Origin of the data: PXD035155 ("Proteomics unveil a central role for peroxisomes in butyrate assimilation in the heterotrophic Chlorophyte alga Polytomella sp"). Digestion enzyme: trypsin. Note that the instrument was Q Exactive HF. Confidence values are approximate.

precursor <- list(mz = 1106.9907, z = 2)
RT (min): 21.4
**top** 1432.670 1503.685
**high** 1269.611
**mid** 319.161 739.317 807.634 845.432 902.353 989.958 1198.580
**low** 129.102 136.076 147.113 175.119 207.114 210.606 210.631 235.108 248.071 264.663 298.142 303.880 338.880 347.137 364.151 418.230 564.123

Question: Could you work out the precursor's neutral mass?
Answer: The value is 2211.967 Da, the product of (m/z − 1.00728) and 2.

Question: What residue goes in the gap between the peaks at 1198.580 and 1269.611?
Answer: The gap equals 71.031 and corresponds to alanine (A), which has a residue mass of 71.037.

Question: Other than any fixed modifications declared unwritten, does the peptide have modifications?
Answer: Yes, it is modified: carbamidomethylation on C5.

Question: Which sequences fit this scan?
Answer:
1. YAESC(+57.02)VAYAESHDQALVGDK	very high, 99%

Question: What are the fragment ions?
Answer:
mz,ion
129.102,y1-H2O
136.076,imm. Y
147.113,y1
207.114,a2
235.108,b2
248.071,internal SC(+57.02)
319.161,y3
347.137,internal SC(+57.02)V
364.151,b3
418.230,y4
845.432,y8
1198.580,y11
1269.611,y12
1432.670,y13